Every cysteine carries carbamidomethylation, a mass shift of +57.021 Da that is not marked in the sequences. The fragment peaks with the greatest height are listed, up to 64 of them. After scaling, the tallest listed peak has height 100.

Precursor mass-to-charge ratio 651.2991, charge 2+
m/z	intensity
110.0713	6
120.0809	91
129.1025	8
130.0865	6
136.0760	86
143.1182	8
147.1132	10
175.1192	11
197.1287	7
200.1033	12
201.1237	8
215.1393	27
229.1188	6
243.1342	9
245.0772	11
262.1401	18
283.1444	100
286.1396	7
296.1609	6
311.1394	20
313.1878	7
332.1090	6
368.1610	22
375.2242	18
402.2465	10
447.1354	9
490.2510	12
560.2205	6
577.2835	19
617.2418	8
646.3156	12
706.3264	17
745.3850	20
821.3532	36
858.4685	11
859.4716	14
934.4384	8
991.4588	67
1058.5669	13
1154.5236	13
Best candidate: FYGLDESDLDK
Confidence in the match: confident
Mods: none; Elemental formula: C58H84N12O22; Monoisotopic mass: 1300.5823 Da; Precursor error: +1.0 ppm; Explained intensity: 76%; Bond coverage: 10 of 10; From protein: 2-oxoglutarate dehydrogenase complex component E1 (OGDH, Q02218); Residues: 174-184; Organism: Homo sapiens; Residues whose order the peaks leave open: none
Peak assignments: 120.0809 [immonium F] | 129.1025 [y1-H2O] | 130.0865 [y1-NH3] | 136.0760 [immonium Y] | 147.1132 [y1] | 201.1237 [internal LD-CO] | 229.1188 [internal LD] | 245.0772 [internal DE] | 262.1401 [y2] | 283.1444 [a2] | 286.1396 [internal GLD] | 311.1394 [b2] | 332.1090 [internal DES] | 368.1610 [b3] | 375.2242 [y3] | 447.1354 [internal DESD] | 490.2510 [y4] | 577.2835 [y5] | 706.3264 [y6] | 821.3532 [y7] | 934.4384 [y8] | 991.4588 [y9] | 1154.5236 [y10]

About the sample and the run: In terms of species, the sample is from Homo sapiens. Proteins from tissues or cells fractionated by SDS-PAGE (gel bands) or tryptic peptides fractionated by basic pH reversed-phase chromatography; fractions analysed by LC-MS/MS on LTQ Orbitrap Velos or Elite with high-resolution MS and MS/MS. Ion dissociation was performed by HCD.